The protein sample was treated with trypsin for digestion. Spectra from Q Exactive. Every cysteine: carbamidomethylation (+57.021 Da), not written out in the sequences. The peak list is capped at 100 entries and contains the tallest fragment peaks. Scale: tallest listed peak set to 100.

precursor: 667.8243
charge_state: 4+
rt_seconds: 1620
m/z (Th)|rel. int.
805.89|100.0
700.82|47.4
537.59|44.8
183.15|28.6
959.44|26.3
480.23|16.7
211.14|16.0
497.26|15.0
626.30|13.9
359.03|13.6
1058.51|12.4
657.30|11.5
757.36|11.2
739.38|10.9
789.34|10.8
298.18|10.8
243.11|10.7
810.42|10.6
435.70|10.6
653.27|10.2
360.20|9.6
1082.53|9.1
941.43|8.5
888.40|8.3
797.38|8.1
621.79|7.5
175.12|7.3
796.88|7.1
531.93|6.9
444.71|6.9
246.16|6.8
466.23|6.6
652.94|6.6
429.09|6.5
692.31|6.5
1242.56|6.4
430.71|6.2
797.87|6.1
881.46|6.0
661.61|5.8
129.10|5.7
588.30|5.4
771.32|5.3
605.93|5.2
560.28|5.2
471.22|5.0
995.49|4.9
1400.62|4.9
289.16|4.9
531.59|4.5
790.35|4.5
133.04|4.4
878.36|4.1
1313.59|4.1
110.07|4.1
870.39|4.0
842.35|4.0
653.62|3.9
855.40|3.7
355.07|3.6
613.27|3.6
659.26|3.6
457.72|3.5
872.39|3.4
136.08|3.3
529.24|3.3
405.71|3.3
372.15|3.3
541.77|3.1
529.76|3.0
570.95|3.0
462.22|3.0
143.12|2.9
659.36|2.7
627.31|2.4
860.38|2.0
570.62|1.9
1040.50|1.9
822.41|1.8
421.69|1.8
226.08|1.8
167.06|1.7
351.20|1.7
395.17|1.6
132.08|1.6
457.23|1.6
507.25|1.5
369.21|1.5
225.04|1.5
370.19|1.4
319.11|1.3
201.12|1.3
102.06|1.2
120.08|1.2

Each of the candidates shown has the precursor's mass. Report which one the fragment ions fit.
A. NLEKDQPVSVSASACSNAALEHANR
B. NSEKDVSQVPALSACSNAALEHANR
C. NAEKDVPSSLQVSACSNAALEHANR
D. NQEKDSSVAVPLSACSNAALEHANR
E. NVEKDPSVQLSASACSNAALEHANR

The answer is D.

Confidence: confident, 99%
What each peak is:
y1 175.12
y2 289.16
y3 360.20
y4 497.26
y5 626.30
y6 739.38
y6²⁺ 370.19
y7 810.42
y7²⁺ 405.71
y8 881.46
y9 995.49
y10 1082.53
y10²⁺ 541.77
y11 1242.56
y11²⁺ 621.79
y12²⁺ 657.30
y13 1400.62
y13²⁺ 700.82
y14²⁺ 757.36
y15²⁺ 805.89
y15³⁺ 537.59
y16³⁺ 570.62
b2 243.11
b3 372.15
b7 789.34
b8 888.40
b8²⁺ 444.71
b9 959.44
b9²⁺ 480.23
b10 1058.51
b10²⁺ 529.76
y11-NH3²⁺ 613.27
y13-NH3²⁺ 692.31
y15-H2O²⁺ 796.88
y15-NH3²⁺ 797.38
b2-NH3 226.08
b7-H2O 771.32
b8-H2O 870.39
b8-H2O²⁺ 435.70
b9-H2O 941.43
b9-H2O²⁺ 471.22
b10-H2O 1040.50
int(PL-CO) 183.15
int(LS) 201.12
int(PL) 211.14
int(PLS) 298.18
int(SAC) 319.11
int(PLSA) 369.21
int(PLSAC) 529.24
E immonium 102.06
H immonium 110.07
C(cam) immonium 133.04
y16³⁺+i 570.95